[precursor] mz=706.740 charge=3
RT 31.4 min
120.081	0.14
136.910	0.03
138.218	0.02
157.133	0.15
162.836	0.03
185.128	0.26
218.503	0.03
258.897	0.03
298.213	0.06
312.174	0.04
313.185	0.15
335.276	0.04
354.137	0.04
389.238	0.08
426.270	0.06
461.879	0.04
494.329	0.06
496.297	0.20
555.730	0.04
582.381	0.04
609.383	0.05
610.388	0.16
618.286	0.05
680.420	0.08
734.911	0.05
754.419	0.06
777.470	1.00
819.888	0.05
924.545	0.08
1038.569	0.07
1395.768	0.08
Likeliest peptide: IALAQLLVEQNFPAIAIHR as its M+1 isotope
Certainty: 0.55
Competing matches: IALAQ(+0.98)LLVEQNFPAIAIHR, probability 0.15; IALAQLLVEQ(+0.98)NFPAIAIHR, probability 0.15
Protein match: Spliceosome RNA helicase DDX39B (DDX39B, Q13838)
Position in protein: 301-319
Peak identities under the best match:
F immonium: 120.08
a2: 157.13
b2: 185.13
b3: 298.21
y2: 312.17
int(LAQ): 313.19
y7++: 389.24
int(LAQL): 426.27
y4: 496.30
y5: 609.38
b6: 610.39
y6: 680.42
y13++: 754.42
y7: 777.47
y8: 924.55
y9: 1038.57

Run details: organism=Homo sapiens. Sample details: run type: fraction series; strain: HEK293; material: cells; fraction: 17. The data were collected using HCD fragmentation.